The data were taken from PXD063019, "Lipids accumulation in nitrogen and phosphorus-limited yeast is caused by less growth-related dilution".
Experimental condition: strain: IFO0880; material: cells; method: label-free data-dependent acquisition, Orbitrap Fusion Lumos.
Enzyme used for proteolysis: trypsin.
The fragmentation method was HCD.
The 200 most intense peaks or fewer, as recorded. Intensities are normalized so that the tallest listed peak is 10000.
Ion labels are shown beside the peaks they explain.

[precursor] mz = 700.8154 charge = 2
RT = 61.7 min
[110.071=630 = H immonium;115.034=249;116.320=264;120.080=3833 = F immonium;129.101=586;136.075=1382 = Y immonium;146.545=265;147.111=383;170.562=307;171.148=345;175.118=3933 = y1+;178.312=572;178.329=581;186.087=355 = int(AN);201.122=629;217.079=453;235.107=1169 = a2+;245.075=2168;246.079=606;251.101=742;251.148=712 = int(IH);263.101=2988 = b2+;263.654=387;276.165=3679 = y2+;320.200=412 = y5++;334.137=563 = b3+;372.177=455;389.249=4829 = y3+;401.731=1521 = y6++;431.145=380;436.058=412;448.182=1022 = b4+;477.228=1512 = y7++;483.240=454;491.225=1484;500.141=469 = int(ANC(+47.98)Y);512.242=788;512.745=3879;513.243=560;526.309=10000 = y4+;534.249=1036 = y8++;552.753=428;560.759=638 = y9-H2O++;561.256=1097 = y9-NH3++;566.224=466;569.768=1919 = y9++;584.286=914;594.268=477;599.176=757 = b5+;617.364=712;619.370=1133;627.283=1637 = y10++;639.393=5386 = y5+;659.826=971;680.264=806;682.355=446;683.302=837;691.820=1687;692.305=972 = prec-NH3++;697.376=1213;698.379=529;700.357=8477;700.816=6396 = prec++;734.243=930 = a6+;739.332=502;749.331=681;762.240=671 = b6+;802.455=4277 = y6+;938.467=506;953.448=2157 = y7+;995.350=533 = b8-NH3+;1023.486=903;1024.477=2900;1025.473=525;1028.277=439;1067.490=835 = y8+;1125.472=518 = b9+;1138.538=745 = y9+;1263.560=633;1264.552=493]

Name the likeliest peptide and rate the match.
FDANC(+47.98)YIHLTR [0.90]

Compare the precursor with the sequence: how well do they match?
The calculated value is m/z 700.8168, and the resulting error is -2.0 ppm.

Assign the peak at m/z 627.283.
m/z 627.283, ion y10++, the last 10 residues (DANCYIHLTR), charge 2+.

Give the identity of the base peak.
The peak at m/z 526.309 is assigned to y4+, which represents the last 4 residues (HLTR), charge 1+.

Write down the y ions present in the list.
y1, y2, y3, y4, y5, y6, y7, y8, y9 and y10.